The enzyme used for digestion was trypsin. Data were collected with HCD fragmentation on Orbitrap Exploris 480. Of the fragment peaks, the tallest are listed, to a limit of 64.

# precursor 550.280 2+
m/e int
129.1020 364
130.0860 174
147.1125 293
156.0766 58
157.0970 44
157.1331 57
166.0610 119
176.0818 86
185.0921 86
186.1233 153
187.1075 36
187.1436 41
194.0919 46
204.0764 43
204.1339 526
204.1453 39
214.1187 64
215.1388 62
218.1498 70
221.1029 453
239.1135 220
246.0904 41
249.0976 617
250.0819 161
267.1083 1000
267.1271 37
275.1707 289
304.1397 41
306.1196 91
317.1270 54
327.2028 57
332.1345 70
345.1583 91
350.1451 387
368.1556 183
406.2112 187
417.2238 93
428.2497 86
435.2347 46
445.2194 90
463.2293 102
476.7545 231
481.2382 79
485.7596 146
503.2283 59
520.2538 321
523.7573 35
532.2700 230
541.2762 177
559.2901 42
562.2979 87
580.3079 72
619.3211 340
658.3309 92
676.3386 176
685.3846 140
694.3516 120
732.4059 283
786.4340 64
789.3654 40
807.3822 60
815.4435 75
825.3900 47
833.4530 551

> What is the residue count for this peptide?
10 residues in total.

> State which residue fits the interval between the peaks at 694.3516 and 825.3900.
gap=131.0384; residue=methionine (M); residue mass=131.0405

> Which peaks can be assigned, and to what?
129.10 y(1)-H2O, 130.09 y(1)-NH3, 147.11 y(1), 186.12 y(2)-H2O, 187.11 y(2)-NH3, 187.14 TL-CO internal, 204.13 y(2), 214.12 VN internal, 215.14 TL internal, 239.11 a(2), 246.09 NM internal, 249.10 b(2)-H2O, 267.11 b(2), 275.17 y(3), 317.13 NMA internal, 327.20 LVN internal, 345.16 VNM internal, 350.15 b(3)-H2O, 368.16 b(3), 406.21 y(4), 428.25 TLVN internal, 463.23 b(4)-H2O, 476.75 y(9)-H2O++, 481.24 b(4), 485.76 y(9)++, 503.23 y(5)-NH3, 520.25 y(5), 541.28 parent-H2O++, 562.30 b(5)-H2O, 580.31 b(5), 619.32 y(6), 676.34 b(6)-H2O, 694.35 b(6), 732.41 y(7), 807.38 b(7)-H2O, 815.44 y(8)-H2O, 825.39 b(7), 833.45 y(8)

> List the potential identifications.
EHTLVNMAGK (confident, 99%)

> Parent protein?
carbonic anhydrase (AXG93_1865s1160, A0A176WG83), residues 280 to 289.

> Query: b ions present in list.
b2, b3, b4, b5, b6 and b7.

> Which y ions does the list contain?
y1, y2, y3, y4, y5, y6, y7, y8 and y9.

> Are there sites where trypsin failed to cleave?
No.